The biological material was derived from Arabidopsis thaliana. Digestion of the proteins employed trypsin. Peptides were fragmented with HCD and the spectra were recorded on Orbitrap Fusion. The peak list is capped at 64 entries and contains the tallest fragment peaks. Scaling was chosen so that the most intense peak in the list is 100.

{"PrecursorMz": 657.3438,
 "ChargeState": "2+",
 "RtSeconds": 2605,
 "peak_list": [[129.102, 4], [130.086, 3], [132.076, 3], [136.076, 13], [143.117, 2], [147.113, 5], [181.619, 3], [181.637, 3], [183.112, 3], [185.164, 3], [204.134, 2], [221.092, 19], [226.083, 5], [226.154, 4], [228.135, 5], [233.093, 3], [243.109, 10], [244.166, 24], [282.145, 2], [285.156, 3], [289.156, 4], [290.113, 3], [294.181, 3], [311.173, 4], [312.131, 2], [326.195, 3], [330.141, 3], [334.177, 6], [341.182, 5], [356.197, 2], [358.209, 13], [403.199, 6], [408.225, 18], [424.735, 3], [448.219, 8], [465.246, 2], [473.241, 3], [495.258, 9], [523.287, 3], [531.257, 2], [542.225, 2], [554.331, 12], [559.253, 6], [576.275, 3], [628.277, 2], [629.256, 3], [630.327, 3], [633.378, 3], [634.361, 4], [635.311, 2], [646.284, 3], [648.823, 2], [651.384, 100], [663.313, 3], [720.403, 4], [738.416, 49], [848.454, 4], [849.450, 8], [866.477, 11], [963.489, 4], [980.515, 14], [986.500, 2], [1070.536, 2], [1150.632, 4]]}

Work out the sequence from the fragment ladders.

Charge 2+ and m/z 657.3438 put the neutral mass of the precursor at 1312.673 Da.

y ions read from the C-terminal end; the starting point is water plus a proton (19.018):
y1 147.113: +128.095 = K
y2 244.166: +97.053 = P
y3 358.209: +114.043 = N
y5 554.331: +196.122 = maybe P + V; order not shown
y6 651.384: +97.053 = P
y7 738.416: +87.032 = S
y8 866.477: +128.061 = Q
y9 980.515: +114.038 = N
y11 1150.632: +170.117 = maybe A + V, or G + L/I; order not shown
MH+ minus the last y ion: 163.05 = Y

Start at 1.007 (a proton) and follow the b series from the N-terminus:
b2 221.092: +220.085 = maybe G + Y; order not shown
b3 334.177: +113.085 = L/I
b4 448.219: +114.042 = N
b5 576.275: +128.056 = Q
b6 663.313: +87.038 = S
b 1070.536: +407.223 = a gap that this step does not resolve
From: last b ion; to: whole peptide (MH+ - H2O); difference: 225.13 = maybe K + P; order not shown

The complement of y 1150.632 lies 57.04 from b 221.092: G

That gives YGLNQSP<gap 196.122>NPK; these steps do not settle the rest. Leu and Ile weigh the same, so both are written L.

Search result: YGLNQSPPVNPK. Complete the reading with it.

Gap 196.122 -> PV (196.121)
The peptide's calculated mass is 1312.678 Da.

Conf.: almost certain, 99%
Ions assigned:
y1-18	129.10
y1-17	130.09
immonium Y	136.08
y1	147.11
b2	221.09
y2-18	226.15
LN internal	228.14
NQ internal	243.11
y2	244.17
SPP internal	282.15
GLN internal	285.16
PPV internal	294.18
PVN internal	311.17
NQS-18 internal	312.13
y6^2	326.20
NQS internal	330.14
b3	334.18
y3-17	341.18
LNQ internal	356.20
y3	358.21
PPVN internal	408.23
y8-18^2	424.74
b4	448.22
y5	554.33
b5-17	559.25
b5	576.28
y6-17	634.36
a6	635.31
b6-17	646.28
y6	651.38
b6	663.31
y7-18	720.40
y7	738.42
y8-18	848.45
y8-17	849.45
y8	866.48
y9-17	963.49
y9	980.52
b10	1070.54
y11	1150.63